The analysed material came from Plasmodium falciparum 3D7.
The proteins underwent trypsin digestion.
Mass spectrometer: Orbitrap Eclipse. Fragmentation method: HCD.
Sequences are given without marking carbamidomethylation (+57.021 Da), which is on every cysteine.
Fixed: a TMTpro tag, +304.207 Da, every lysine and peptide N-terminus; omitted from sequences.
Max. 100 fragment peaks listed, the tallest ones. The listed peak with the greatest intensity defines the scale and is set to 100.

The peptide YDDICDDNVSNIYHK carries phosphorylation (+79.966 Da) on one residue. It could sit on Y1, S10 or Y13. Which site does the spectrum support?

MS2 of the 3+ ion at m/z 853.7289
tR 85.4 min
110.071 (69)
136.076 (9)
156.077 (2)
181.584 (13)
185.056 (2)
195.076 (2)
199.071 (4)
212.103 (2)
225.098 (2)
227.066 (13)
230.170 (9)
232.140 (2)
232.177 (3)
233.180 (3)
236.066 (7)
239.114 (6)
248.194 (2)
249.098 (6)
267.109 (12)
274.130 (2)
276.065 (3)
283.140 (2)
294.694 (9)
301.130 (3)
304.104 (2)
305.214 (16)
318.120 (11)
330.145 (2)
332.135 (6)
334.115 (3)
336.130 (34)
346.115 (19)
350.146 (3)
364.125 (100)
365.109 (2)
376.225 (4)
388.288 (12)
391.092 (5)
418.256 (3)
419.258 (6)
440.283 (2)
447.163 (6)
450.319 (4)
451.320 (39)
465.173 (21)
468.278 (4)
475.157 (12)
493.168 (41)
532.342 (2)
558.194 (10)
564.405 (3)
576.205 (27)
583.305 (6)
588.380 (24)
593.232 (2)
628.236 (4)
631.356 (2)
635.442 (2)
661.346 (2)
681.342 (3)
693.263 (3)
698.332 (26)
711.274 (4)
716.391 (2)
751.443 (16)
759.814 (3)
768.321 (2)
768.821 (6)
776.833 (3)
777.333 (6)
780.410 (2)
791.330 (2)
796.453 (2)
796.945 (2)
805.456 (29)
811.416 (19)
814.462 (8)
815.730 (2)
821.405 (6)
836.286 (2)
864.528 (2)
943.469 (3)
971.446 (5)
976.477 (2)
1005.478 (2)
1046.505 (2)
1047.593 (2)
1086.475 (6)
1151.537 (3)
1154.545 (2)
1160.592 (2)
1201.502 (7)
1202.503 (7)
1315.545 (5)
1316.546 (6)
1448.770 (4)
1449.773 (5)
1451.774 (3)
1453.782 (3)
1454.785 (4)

Site: S10. Peptide: YDDICDDNVS[Phospho]NIYHK. The evidence from y3²⁺ at 376.225, y3 at 751.443 and y4 at 864.528 fits S10 and not Y13. The site that agrees with b3 at 698.332, b4 at 811.416 and b7 at 1201.502 is S10 and not Y1.

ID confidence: near certain, 99%
What each peak is:
ion	m/z
y1 +K	451.320
y2 +H	588.380
y2²⁺	294.694
y3 +Y	751.443
y3²⁺	376.225
y4 +I	864.528
b1 +Y	468.278
b2 +D	583.305
b3 +D	698.332
b4 +I	811.416
b5 +C	971.446
b6 +D	1086.475
b7 +D	1201.502
b8 +N	1315.545
y6-H3PO4	1047.593
a1	440.283
internal CDD	391.092
internal S[Phospho]NIY	558.194
H immonium	110.071
Y immonium	136.076
whole tag	305.214
b7 13C	1202.503
b8 13C	1316.546